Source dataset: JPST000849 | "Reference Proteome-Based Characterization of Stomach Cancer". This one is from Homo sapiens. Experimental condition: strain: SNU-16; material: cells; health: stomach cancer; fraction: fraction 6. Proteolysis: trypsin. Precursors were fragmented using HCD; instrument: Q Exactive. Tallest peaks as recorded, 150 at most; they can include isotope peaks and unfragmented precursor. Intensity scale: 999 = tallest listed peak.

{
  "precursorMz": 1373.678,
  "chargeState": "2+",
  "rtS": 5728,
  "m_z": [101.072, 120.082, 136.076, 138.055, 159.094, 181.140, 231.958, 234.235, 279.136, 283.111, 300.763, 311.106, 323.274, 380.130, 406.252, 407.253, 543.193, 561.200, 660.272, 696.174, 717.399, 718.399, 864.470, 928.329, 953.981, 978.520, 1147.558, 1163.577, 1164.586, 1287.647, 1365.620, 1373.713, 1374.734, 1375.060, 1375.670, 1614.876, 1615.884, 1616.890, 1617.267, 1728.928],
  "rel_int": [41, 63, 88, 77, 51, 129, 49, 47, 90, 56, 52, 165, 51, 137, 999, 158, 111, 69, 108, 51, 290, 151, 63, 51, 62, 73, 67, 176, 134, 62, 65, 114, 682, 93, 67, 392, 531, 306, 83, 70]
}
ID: M[Oxidation]YSYVTEELPQLINANFPVDPQR[Label:13C(6)] (0.90)
Chemical formula: C117[13C]6H186N30O39S
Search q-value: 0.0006
Protein match: S-formylglutathione hydrolase (ESD, P10768)
Location: 120-142
Neutral mass: 2745.341 Da
Assigned peaks: 406.252 y3+ | 1615.884 y14+ 13C | 1614.876 y14+ | 1616.890 y14+ 13C2 | 717.399 y6+ | 311.106 b2+ | 407.253 y3+ 13C | 718.399 y6+ 13C | 380.130 b3-H2O+ | 181.140 y1+ | 543.193 b4-H2O+ | 660.272 b5+ | 136.076 Imm-Y | 978.520 y8+ | 561.200 b4+ | 864.470 y7+ | 120.082 Imm-F | 283.111 a2+ | 101.072 Imm-Q